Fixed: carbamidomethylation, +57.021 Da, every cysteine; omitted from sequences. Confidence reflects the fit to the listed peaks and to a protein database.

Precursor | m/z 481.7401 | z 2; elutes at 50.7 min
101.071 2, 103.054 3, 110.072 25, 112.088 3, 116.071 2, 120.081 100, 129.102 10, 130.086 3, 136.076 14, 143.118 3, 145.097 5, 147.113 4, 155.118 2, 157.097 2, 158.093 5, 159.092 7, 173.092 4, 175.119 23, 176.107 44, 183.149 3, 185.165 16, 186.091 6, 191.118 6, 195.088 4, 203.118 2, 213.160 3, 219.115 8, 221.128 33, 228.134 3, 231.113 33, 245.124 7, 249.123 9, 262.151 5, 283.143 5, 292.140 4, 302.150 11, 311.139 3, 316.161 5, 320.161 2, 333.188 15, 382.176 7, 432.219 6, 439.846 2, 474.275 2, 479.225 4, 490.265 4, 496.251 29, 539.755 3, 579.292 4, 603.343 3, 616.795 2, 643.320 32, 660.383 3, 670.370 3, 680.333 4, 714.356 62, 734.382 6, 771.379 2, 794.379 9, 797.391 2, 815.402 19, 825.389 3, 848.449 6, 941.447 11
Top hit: FTAFYASR - 99%
PTMs: none
Share of listed intensity explained: 67%
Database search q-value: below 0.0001
Observed mass: 961.466 Da
Residues whose order the peaks leave open: none
Interpreted peaks:
101.071 2 = unassigned, 103.054 3 = unassigned, 110.072 25 = unassigned, 112.088 3 = R-NH3 immonium, 116.071 2 = unassigned, 120.081 100 = F immonium, 129.102 10 = unassigned, 130.086 3 = unassigned, 136.076 14 = Y immonium, 143.118 3 = unassigned, 145.097 5 = internal-TA-CO, 147.113 4 = unassigned, 155.118 2 = unassigned, 157.097 2 = unassigned, 158.093 5 = y1-NH3, 159.092 7 = unassigned, 173.092 4 = internal-TA, 175.119 23 = y1, 176.107 44 = unassigned, 183.149 3 = unassigned, 185.165 16 = unassigned, 186.091 6 = unassigned, 191.118 6 = internal-AF-CO, 195.088 4 = unassigned, 203.118 2 = unassigned, 213.160 3 = unassigned, 219.115 8 = internal-AF, 221.128 33 = a2, 228.134 3 = unassigned, 231.113 33 = b2-H2O, 245.124 7 = y2-NH3, 249.123 9 = b2, 262.151 5 = y2, 283.143 5 = internal-FY-CO, 292.140 4 = unassigned, 302.150 11 = b3-H2O, 311.139 3 = internal-FY, 316.161 5 = y3-NH3, 320.161 2 = b3, 333.188 15 = y3, 382.176 7 = internal-AFY, 432.219 6 = unassigned, 439.846 2 = unassigned, 474.275 2 = unassigned, 479.225 4 = y4-NH3, 490.265 4 = unassigned, 496.251 29 = y4, 539.755 3 = unassigned, 579.292 4 = unassigned, 603.343 3 = unassigned, 616.795 2 = unassigned, 643.320 32 = y5, 660.383 3 = unassigned, 670.370 3 = unassigned, 680.333 4 = unassigned, 714.356 62 = y6, 734.382 6 = unassigned, 771.379 2 = unassigned, 794.379 9 = unassigned, 797.391 2 = y7-H2O, 815.402 19 = y7, 825.389 3 = unassigned, 848.449 6 = unassigned, 941.447 11 = unassigned
Another precursor seems to contribute: VLPGHFNTFGAER (3+, m/z 482.25): 213.16 (b2); 432.22 (y4); 579.29 (y5); 680.33 (y6); 794.38 (y7); 941.45 (y8)

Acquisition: Sample origin: Homo sapiens. The sample: strain: VCaP; material: prostate cancer cell line. Proteolysis: trypsin. MS2 spectra: HCD, acquired on Q Exactive Plus.